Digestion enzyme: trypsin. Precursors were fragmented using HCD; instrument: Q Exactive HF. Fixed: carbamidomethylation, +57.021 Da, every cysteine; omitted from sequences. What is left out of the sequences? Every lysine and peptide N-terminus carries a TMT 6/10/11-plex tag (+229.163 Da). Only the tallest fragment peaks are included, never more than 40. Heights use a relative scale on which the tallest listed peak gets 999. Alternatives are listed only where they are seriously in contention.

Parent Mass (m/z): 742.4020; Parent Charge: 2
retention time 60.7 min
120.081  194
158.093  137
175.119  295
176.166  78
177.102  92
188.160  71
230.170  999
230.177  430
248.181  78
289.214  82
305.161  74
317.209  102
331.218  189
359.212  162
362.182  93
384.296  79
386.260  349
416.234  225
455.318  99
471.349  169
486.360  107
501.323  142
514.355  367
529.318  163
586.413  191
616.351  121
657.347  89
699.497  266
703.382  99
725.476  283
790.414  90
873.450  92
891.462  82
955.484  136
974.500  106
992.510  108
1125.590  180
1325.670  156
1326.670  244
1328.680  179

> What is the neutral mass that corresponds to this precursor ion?
It is 1482.789 Da, since (m/z − 1.00728) × 2 gives that value.

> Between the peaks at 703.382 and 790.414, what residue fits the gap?
Gap 87.032: serine (S), residue mass 87.032.

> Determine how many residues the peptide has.
Its length is 12 residues.

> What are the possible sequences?
1) EGISSSTTLGFR, 99%

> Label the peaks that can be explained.
120.081 Imm-F, 158.093 y1-NH3, 175.119 y1, 230.170 whole tag, 305.161 y2-NH3, 331.218 a1, 359.212 b1, 362.182 y3-NH3, 416.234 b2, 501.323 a3, 529.318 b3, 616.351 b4, 703.382 b5, 790.414 b6, 873.450 b7-H2O, 891.462 b7, 955.484 y9, 974.500 b8-H2O, 992.510 b8, 1125.590 y11

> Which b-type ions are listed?
b1, b2, b3, b4, b5, b6, b7 and b8.

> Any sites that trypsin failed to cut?
None were missed.

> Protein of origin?
Inositol-trisphosphate 3-kinase A (ITPKA, P23677), residues 320 to 331.